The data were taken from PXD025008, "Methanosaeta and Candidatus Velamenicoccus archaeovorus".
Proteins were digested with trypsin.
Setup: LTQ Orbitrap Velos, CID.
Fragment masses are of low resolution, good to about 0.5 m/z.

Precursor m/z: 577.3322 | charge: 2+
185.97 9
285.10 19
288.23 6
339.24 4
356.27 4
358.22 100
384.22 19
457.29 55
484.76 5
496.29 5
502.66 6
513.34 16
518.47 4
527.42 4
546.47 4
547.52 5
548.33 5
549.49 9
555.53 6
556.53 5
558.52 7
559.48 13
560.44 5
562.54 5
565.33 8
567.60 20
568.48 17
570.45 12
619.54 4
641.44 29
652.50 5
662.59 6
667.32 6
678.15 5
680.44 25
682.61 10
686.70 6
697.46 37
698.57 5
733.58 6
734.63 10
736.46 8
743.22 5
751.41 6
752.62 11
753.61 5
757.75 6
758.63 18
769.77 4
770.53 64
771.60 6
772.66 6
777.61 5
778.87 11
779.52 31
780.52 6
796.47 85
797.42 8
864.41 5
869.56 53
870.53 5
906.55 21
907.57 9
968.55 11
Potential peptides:
#1 ANVVEALVPGGK - 0.99
Modifications: none | Calculated mass: 1152.6503 Da | Bonds covered: 7 of 11 | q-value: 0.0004 | Precursor neutral mass: 1152.650 Da
Ions assigned:
b_2 185.97
b_3 285.10
a_4 356.27
y_4 358.22
b_4 384.22
y_5 457.29
y_10^2+ 484.76
b_5-17 496.29
b_5 513.34
y_6 570.45
y_7 641.44
b_7-17 680.44
b_7 697.46
b_7 M+1 698.57
y_8 770.53
y_8 M+1 771.60
b_8 796.47
b_8 M+1 797.42
y_9 869.56
y_9 M+1 870.53
y_10 968.55